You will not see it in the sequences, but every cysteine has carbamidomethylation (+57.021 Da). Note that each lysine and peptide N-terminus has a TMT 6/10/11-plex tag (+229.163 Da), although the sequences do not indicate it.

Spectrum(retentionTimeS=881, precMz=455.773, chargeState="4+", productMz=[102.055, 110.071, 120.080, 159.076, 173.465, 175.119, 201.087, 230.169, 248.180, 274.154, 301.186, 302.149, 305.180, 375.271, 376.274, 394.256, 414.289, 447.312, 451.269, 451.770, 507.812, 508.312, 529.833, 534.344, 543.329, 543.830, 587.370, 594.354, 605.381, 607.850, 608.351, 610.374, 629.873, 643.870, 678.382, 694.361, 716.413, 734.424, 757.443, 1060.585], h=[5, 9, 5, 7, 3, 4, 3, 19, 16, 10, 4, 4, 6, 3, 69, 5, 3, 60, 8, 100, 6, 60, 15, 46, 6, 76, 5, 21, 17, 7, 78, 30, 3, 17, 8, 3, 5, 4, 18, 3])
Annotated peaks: y1+ +K at 376.274 | y2+ +A at 447.312 | y3+ +S at 534.344 | y4+ +A at 605.381 | y5+ +E at 734.424 | b3++ +AEK at 394.256 | b4++ +D at 451.770 | b5++ +L at 508.312 | b6++ +A at 543.830 | b7++ +E at 608.351 | b8++ +A at 643.870 | y4-H2O+ at 587.370 | y5-H2O+ at 716.413 | b9-H2O++ at 678.382 | p-H2O++++ at 451.269 | int. AS at 159.076 | int. AE at 201.087 | immonium E at 102.055 | tag ion at 230.169
Sequences that fit: {"AEKDLAEASAK": "near certain"}
Modifications: only the fixed ones | Elemental formula: C71[13C]12H141N16[15N]3O25 | Monoisotopic mass: 1819.0660 Da | Share of listed intensity explained: 77% | Protein match: Mitochondrial import receptor subunit TOM20 (CTHT_0034620, G0S6E4) | Protein positions: 53-63 | Species: Chaetomium thermophilum | Observed mass: 1819.063 Da | Residues the ladder does not order: A1-K3

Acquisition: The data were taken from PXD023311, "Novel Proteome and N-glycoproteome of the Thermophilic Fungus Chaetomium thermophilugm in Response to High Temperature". Sample source (organism): Thermochaetoides thermophila. Recorded for this sample: strain: CGMCC 3.17990; material: mycelium; medium: CCM medium; time: 3 days growth; temperature: 30, 50 and 55 °C mixed in one TMT set; fraction: 12. The enzyme used for digestion was trypsin. Fragmentation: HCD; instrument: Q Exactive Plus.